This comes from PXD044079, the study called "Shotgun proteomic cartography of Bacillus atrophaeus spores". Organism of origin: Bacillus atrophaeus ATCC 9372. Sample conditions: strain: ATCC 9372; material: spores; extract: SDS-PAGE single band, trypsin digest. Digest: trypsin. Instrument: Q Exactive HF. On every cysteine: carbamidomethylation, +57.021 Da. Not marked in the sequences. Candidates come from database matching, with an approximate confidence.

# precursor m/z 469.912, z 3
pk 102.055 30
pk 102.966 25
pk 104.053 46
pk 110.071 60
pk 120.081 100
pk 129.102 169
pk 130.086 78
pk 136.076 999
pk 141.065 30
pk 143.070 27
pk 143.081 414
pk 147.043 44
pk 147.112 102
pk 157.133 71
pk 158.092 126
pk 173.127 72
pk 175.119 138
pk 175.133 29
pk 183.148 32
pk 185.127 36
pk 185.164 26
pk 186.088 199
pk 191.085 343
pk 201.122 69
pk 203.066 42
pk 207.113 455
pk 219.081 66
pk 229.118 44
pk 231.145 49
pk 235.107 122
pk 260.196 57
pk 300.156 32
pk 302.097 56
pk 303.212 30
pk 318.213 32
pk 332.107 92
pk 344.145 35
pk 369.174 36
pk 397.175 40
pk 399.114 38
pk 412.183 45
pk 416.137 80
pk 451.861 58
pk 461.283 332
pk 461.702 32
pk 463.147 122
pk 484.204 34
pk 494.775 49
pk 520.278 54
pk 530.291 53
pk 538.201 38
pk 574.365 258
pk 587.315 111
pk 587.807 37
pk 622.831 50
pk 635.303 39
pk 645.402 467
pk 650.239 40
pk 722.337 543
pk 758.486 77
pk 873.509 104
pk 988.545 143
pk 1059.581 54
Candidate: YANADDIAISAKR
ID confidence: firm
Could also be: none
Mods: none
Calculated monoisotopic mass: 1406.7154 Da
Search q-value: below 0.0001
Source protein: Nitroreductase (BATR1942_15900, A0ABN3ZDM7)
Position in protein: 153-165
Taxon: Bacillus atrophaeus
Measured neutral mass: 1406.714 Da
Residues whose order the peaks leave open: S10-A11
Peak labels:
- 136.076: imm Y
- 157.133: int. IA-CO
- 158.092: y1-NH3
- 173.127: int. IS-CO
- 175.119: y1
- 185.127: int. IA
- 186.088: int. AN
- 201.122: int. IS
- 207.113: a2
- 229.118: int. DI
- 231.145: y4 2+
- 235.107: b2
- 300.156: int. DIA
- 302.097: int. ADD
- 303.212: y2
- 344.145: int. DDI
- 416.137: int. NADD
- 461.283: y4
- 494.775: y9 2+
- 530.291: y10 2+
- 574.365: y5
- 587.315: y11 2+
- 622.831: y12 2+
- 645.402: y6
- 650.239: b6
- 758.486: y7
- 873.509: y8
- 988.545: y9
- 1059.581: y10